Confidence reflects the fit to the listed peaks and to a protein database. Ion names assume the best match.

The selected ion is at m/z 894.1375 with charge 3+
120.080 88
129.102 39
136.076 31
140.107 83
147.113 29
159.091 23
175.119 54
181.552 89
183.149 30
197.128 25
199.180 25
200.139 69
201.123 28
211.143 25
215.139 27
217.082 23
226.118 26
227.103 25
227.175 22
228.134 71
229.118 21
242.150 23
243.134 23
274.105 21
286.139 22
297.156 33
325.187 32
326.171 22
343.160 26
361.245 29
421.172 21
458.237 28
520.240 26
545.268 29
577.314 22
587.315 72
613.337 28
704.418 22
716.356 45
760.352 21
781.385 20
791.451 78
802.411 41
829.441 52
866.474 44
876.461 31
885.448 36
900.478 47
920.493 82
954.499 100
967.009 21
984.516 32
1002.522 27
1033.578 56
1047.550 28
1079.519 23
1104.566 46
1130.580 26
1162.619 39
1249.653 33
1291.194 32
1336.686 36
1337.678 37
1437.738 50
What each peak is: 120.080 = F immonium, 129.102 = y1-H2O, 147.113 = y1, 200.139 = a2, 228.134 = b2, 343.160 = b3, 361.245 = y3, 613.337 = b10-H2O²⁺, 704.418 = y6, 791.451 = y7, 802.411 = b6, 885.448 = b7-H2O, 920.493 = y8, 984.516 = b8-H2O, 1002.522 = b8, 1033.578 = y9, 1130.580 = b9, 1162.619 = y10, 1249.653 = y11, 1336.686 = y12, 1337.678 = y12 M+1, 1437.738 = y13
Proposed peptides:
#1 NLDFQK[Propionyl]TVQLTSSELESTLETLK	90%
Monoisotopic mass: 2679.3855 Da
Precursor mass error: +1.9 ppm
Explained intensity: 40%
Backbone bonds with an ion: 15 of 22
Organism: Homo sapiens
Measured neutral mass: 2679.391 Da

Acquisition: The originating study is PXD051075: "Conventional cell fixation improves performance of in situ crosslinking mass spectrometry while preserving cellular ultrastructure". The study's record names Escherichia coli and Homo sapiens. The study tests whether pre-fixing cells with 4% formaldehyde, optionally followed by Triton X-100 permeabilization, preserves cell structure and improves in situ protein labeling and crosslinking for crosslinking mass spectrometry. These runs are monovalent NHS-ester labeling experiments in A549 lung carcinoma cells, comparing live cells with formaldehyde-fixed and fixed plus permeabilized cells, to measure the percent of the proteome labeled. Recorded for this sample: strain: A549; material: cells; treatment: no fixation; dose: 1 mM labeling reagent; time: 30 min labeling; medium: Ham's F-12K with 10% FBS. Peptides were produced with trypsin as the protease. These are HCD spectra acquired on Orbitrap Eclipse.